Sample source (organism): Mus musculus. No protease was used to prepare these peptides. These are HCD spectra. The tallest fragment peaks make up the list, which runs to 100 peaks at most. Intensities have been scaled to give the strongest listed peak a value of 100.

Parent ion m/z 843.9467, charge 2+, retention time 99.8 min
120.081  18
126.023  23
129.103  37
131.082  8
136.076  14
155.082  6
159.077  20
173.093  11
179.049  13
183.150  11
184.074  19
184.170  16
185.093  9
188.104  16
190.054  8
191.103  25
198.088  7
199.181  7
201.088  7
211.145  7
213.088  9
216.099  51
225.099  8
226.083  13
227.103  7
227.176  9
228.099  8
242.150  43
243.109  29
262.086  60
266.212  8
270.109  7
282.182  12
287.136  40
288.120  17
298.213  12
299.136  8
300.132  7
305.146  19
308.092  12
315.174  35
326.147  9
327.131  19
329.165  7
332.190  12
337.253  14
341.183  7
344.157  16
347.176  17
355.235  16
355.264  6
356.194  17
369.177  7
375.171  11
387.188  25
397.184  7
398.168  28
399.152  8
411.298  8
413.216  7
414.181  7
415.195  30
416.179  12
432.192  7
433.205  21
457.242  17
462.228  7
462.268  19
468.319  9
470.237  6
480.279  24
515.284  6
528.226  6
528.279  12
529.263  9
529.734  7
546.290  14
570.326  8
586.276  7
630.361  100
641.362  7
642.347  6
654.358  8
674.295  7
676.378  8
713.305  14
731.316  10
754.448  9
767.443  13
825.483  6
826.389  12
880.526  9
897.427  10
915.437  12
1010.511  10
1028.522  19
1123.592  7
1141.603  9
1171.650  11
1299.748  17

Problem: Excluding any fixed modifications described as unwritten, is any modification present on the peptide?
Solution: No.

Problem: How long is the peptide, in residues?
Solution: The peptide is 18 residues long.

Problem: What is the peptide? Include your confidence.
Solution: SACIGGGQGIALIIQNTA
Confidence: 0.99

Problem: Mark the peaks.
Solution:
- y2, 191.103
- y3, 305.146
- y4, 433.205
- y5, 546.290
- b2, 159.077
- b3, 262.086
- b4, 375.171
- b5, 432.192
- b8, 674.295
- b9, 731.316
- b11, 915.437
- b12, 1028.522
- b13, 1141.603
- y2-H2O, 173.093
- y3-H2O, 287.136
- y3-NH3, 288.120
- y4-H2O, 415.195
- y4-NH3, 416.179
- y5-H2O, 528.279
- y5-NH3, 529.263
- y6-H2O, 641.362
- y6-NH3, 642.347
- y7-H2O, 754.448
- y8-H2O, 825.483
- b5-H2O, 414.181
- b7-H2O, 528.226
- b9-H2O, 713.305
- b10-H2O, 826.389
- b11-H2O, 897.427
- b12-H2O, 1010.511
- b13-H2O, 1123.592
- a2, 131.082
- a4, 347.176
- GIA internal, 242.150
- GGQ internal, 243.109
- IAL internal, 298.213
- GGGQ internal, 300.132
- QNT-H2O internal, 326.147
- QNT internal, 344.157
- IIQ internal, 355.235
- IQN internal, 356.194
- IALI internal, 411.298
- IQNT internal, 457.242
- LIIQ internal, 468.319

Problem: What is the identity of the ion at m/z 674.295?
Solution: Ion: b8. m/z: 674.295. Corresponds to the first 8 residues (SACIGGGQ), charge 1+.

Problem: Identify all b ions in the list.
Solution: b2, b3, b4, b5, b8, b9, b11, b12 and b13.